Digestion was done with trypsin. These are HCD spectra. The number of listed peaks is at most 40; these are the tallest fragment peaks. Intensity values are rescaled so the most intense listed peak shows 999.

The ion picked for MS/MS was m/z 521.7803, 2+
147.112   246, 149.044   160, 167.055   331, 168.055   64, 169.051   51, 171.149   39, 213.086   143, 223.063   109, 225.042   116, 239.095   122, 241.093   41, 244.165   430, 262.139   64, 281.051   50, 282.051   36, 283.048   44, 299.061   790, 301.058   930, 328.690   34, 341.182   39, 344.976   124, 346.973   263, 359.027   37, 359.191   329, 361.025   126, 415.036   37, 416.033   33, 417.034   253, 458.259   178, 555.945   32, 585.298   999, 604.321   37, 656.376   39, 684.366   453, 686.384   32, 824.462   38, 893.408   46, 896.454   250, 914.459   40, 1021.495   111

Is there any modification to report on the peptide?
No, there is none to report.

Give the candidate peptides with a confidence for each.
{"LAREDVPDK": 0.99}

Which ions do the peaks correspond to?
y1+ = 147.112 | y2+ = 262.139 | y3+ = 359.191 | y4+ = 458.259 | b5+ = 585.298 | b6+ = 684.366 | y3-H2O+ = 341.182

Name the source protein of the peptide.
Malate dehydrogenase (mdh, Q6MM15, Bdellovibrio bacteriovorus), residues 243 to 251.

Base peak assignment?
What appears at m/z 585.298 is b5+, namely the first 5 residues (LARED), charge 1+.

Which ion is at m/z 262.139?
For m/z 262.139, the assignment is y2+: the last 2 residues (DK), charge 1+.